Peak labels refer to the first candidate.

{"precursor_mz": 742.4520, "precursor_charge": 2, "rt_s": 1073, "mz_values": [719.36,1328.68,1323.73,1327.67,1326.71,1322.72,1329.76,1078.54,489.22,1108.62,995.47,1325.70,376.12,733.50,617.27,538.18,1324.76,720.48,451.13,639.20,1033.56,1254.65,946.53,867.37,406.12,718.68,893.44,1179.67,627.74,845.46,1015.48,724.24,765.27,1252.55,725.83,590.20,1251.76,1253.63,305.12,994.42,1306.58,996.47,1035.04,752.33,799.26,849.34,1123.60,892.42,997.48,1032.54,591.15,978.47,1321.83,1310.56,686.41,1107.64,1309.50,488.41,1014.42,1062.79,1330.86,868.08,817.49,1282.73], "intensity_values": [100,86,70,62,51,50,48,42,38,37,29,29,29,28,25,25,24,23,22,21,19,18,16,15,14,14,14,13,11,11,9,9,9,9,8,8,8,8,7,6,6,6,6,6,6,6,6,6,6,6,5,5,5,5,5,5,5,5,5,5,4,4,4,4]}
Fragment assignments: y1+ +K(itraq8) at 451.13 | y2+ +S at 538.18 | y3+ +T at 639.20 | y4+ +L at 752.33 | y5+ +S(fo) at 867.37 | y6+ +Q at 995.47 | y7+ +L at 1108.62 | b1+ +(itraq8)-A at 376.12 | b2+ +L at 489.22 | b3+ +Q at 617.27 | b5+ +S(fo)L at 845.46 | b6+ +T at 946.53 | b7+ +S at 1033.56 | y5-H2O+ at 849.34 | y6-NH3+ at 978.47 | b7-H2O+ at 1015.48 | a5+ at 817.49 | precursor-H2O++ at 733.50 | y6+ 13C at 996.47
Likeliest peptide: (itraq8)-ALQS(fo)LTSK(itraq8)
Assignment confidence: fairly confident
Not ruled out: nothing close
Mass error: +1.8 ppm
Matched intensity: 30%
Cleavages seen: 7 of 7
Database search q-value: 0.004
Observed mass: 1482.889 Da
Residues the ladder does not order: none

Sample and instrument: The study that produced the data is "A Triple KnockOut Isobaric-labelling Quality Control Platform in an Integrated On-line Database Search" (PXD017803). The sample was sourced from Saccharomyces cerevisiae. The protease used was trypsin. Which fragmentation method? CID. Low-resolution MS/MS; allow 0.5 m/z on fragment masses.